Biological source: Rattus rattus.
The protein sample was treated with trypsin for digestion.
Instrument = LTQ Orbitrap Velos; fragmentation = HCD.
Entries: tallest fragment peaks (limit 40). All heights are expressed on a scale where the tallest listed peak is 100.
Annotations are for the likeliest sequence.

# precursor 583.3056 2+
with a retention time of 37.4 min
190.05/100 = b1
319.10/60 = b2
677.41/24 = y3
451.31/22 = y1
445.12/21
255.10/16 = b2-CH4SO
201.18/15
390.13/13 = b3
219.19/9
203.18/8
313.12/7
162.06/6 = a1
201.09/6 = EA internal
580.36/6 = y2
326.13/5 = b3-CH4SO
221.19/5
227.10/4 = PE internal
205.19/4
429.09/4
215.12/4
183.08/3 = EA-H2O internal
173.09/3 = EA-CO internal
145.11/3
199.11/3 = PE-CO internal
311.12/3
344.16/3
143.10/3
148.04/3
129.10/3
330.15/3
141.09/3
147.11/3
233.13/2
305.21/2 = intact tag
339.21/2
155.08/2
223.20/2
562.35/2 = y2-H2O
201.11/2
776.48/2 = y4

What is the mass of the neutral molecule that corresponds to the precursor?
Applying (m/z − 1.00728) × 2 yields 1164.597 Da.

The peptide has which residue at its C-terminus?
Lysine, symbol K.

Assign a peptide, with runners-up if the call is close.
1) (ac)-M(ox)EAVPEK(itraq8) (99%)

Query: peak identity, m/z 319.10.
The signal at m/z 319.10 is annotated b2: the first 2 residues (ME), charge 1+.